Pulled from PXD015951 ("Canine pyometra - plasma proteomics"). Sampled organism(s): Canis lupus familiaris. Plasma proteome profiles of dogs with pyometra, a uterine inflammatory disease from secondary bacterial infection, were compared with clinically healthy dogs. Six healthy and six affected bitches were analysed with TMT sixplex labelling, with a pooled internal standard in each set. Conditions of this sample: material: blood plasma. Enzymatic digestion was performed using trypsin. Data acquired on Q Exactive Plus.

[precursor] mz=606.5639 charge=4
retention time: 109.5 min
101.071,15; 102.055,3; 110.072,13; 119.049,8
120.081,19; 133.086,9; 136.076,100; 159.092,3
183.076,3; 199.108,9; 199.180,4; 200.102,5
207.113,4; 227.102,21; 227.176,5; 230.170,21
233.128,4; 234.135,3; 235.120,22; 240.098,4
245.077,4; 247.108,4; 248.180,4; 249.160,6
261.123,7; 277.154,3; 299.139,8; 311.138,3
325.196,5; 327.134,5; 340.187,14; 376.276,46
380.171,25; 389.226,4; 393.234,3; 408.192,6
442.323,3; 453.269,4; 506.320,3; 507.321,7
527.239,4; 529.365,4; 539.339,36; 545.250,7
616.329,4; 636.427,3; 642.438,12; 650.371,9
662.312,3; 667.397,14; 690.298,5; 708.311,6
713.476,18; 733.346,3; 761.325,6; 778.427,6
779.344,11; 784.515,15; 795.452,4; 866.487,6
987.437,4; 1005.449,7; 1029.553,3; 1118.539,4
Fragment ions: y1 (376.276); y2 (539.339); y3 (667.397); y4 (795.452); y5 (866.487); y6 (1029.553); b2 (235.120); b4 (545.250); b5 (708.311); b6 (779.344); b8 (1005.449); b9 (1118.539); y3-NH3 (650.371); y4-NH3 (778.427); b3-H2O (380.171); b4-H2O (527.239); b5-H2O (690.298); b8-H2O (987.437); int. PE-CO (199.108); int. LL-CO (199.180); int. AQ (200.102); int. PE (227.102); int. LL (227.176); int. PY-CO (233.128); int. LY-CO (249.160); int. PY (261.123); int. LY (277.154); int. YY-CO (299.139); int. YF (311.138); int. YY (327.134); int. PEL (340.187); int. PYF (408.192); int. PELL (453.269); int. PELLY (616.329); Imm-Q (101.071); Imm-E (102.055); Imm-H (110.072); Imm-F (120.081); Imm-Y (136.076); cleaved tag (230.170)
Best hit: HPYFYAPELLYYAQQYK[TMT6plex] [firm]
Formula: C117[13C]4H164N23[15N]O29 | Calculated monoisotopic mass: 2422.2201 Da | Cleavages seen: 12 of 16 | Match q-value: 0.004